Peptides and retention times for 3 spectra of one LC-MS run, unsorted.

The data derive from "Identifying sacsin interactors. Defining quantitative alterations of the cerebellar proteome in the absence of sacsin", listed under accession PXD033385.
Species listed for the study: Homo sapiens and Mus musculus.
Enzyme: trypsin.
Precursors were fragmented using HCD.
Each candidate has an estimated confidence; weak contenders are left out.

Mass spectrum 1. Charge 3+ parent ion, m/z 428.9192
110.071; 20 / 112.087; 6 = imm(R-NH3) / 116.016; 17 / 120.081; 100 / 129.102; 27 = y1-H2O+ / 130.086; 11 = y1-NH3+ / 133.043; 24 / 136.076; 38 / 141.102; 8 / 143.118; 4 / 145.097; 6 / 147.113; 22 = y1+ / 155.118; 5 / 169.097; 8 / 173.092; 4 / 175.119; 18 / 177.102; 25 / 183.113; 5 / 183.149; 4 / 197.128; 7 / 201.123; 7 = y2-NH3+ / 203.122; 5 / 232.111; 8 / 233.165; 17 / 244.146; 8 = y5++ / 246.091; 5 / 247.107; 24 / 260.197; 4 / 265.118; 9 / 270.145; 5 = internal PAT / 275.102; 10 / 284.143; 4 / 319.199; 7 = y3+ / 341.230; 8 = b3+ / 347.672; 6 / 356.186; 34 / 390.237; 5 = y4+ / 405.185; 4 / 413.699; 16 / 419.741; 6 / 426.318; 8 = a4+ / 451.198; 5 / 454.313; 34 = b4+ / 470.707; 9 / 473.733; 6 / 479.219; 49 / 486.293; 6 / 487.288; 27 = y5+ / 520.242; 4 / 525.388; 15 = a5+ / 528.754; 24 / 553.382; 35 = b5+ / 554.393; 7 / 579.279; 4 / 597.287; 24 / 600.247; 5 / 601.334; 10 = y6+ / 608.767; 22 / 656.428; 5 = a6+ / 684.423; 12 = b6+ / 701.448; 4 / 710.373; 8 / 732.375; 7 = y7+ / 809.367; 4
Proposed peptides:
1) RAILVMNPATAK (almost certain, 99%)
tR = 30.4 min

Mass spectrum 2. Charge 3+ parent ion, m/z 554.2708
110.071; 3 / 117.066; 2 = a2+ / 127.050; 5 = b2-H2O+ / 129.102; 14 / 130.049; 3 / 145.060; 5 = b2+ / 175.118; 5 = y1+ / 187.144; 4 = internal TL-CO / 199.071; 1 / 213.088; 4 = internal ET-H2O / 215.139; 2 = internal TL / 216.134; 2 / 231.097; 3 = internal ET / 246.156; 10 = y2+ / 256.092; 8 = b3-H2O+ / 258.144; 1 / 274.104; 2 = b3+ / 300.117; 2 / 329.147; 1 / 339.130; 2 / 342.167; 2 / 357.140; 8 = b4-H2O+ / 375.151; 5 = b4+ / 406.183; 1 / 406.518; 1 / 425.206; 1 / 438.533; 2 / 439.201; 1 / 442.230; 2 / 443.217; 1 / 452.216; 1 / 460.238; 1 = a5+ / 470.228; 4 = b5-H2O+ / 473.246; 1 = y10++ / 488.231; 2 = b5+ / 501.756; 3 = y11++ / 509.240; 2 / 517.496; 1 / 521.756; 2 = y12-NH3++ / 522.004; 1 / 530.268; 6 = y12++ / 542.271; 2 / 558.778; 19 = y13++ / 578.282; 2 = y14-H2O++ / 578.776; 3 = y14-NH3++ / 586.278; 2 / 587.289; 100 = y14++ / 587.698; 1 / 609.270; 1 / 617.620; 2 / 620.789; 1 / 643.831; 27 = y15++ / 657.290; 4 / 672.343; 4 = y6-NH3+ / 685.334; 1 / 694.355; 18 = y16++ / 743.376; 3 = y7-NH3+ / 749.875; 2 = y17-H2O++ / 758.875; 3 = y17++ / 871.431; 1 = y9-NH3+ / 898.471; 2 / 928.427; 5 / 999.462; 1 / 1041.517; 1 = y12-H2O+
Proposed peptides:
1) GSETLGGGGGGAAGTREAR (almost certain, 99%)
tR = 16.3 min

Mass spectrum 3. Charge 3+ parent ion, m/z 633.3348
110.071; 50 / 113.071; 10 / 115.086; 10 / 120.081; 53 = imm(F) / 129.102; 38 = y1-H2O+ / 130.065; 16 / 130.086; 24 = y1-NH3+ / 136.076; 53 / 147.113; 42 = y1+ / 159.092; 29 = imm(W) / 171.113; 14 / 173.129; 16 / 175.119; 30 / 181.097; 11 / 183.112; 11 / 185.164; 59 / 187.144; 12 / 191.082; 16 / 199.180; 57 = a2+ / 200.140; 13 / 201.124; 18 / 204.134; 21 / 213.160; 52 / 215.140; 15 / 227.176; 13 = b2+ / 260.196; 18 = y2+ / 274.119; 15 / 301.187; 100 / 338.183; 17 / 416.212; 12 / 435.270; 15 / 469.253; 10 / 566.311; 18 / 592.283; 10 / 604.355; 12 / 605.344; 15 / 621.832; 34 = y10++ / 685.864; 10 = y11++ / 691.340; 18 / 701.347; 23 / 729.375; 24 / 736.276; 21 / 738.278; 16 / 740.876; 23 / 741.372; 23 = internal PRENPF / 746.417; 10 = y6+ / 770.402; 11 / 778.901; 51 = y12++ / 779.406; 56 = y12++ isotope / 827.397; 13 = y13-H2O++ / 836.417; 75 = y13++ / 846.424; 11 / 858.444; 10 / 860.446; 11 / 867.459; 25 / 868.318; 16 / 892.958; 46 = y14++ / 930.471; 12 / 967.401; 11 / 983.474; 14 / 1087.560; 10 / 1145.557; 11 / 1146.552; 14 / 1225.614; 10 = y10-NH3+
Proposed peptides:
1) ILDWQPRENPFQNLK (almost certain, 99%)
Another precursor seems to contribute: M(+15.99)RDMGEMVTQGQTDAQYMFLR [z=4] - y1+ 175.119, y3+ 435.270, y4+ 566.311, y5+ 729.375, b6+ 736.276
tR = 60.6 min